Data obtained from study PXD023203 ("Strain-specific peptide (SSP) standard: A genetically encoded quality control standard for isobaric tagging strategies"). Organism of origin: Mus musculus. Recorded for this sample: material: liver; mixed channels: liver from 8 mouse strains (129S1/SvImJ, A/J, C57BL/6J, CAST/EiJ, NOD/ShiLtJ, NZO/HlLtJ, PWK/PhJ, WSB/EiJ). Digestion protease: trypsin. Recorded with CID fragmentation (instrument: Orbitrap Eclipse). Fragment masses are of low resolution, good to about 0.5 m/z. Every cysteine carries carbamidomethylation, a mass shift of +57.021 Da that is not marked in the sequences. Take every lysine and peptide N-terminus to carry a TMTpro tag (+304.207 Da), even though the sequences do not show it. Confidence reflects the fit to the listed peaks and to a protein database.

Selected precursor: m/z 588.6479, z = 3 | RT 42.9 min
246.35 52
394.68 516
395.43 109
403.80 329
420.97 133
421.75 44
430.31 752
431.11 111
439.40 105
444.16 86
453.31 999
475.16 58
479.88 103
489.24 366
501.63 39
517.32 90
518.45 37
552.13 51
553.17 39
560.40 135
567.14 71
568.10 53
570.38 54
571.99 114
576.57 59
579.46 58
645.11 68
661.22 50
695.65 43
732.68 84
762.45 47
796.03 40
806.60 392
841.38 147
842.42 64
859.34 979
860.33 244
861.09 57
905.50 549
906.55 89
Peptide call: PLGSM[Oxidation]VPTGETQAR
ID confidence: uncertain
Other possibilities: P[Oxidation]LGSMVPTGETQAR (uncertain)
The fragments leave the site open.
Measured neutral mass: 1762.922 Da
Annotation, assuming the first: 453.31 = b6^2, 859.34 = y8, 430.31 = y8^2, 905.50 = b6, 806.60 = b5, 403.80 = b5^2, 860.33 = y8 M+1, 841.38 = y8-H2O, 571.99 = b9-H2O^2, 479.88 = y9^2, 906.55 = b6 M+1, 842.42 = y8-H2O M+1, 475.16 = y4, 661.22 = y6, 762.45 = y7